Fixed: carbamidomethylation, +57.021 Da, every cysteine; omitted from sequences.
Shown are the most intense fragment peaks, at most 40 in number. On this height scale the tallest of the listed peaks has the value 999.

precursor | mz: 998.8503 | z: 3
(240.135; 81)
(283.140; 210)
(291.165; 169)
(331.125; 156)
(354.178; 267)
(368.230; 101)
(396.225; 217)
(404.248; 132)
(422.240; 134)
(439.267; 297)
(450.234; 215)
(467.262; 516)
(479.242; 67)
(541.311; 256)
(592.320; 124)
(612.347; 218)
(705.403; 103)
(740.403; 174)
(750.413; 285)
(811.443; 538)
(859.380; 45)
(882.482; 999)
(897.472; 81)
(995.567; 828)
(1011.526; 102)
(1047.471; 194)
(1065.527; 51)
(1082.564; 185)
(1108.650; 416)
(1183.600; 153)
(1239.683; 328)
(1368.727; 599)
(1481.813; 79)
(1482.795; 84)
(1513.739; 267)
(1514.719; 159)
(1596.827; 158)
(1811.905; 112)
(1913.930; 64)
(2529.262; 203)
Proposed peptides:
#1 APANLPSVFNATSQDIEMLLAAQAHIGSK (98%)
Modified residues: none | Theoretical neutral mass: 2993.5281 Da | Precursor mass error: +0.3 ppm | Cleavages seen: 21 of 28 | Neutral mass: 2993.529 Da | Order taken from the database: A1-A3, P6-V8, S13-Q14, G27-K29
Marked peaks:
m/z 240.135: b3
m/z 283.140: internal PAN
m/z 291.165: y3
m/z 331.125: internal SQD
m/z 354.178: b4
m/z 396.225: internal PANL
m/z 404.248: y4
m/z 439.267: a5
m/z 450.234: b5-NH3
m/z 467.262: b5
m/z 541.311: y5
m/z 612.347: y6
m/z 740.403: y7
m/z 750.413: b8
m/z 811.443: y8
m/z 882.482: y9
m/z 897.472: b9
m/z 995.567: y10
m/z 1011.526: b10
m/z 1065.527: b11-NH3
m/z 1082.564: b11
m/z 1108.650: y11
m/z 1183.600: b12
m/z 1239.683: y12
m/z 1368.727: y13
m/z 1481.813: y14
m/z 1513.739: b15
m/z 1596.827: y15
m/z 1811.905: y17

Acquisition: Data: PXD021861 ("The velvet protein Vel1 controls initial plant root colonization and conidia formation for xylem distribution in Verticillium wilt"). Source organism: Verticillium dahliae JR2. Experimental condition: strain: JR2; material: mycelium; medium: potato dextrose medium; time: 72 h growth; extract: GFP-Trap affinity pull-down. Digestion of the proteins employed trypsin. For these measurements the instrument was Q Exactive HF. Fragment m/z values are singly charged equivalents where a charge could be assigned, and as recorded otherwise.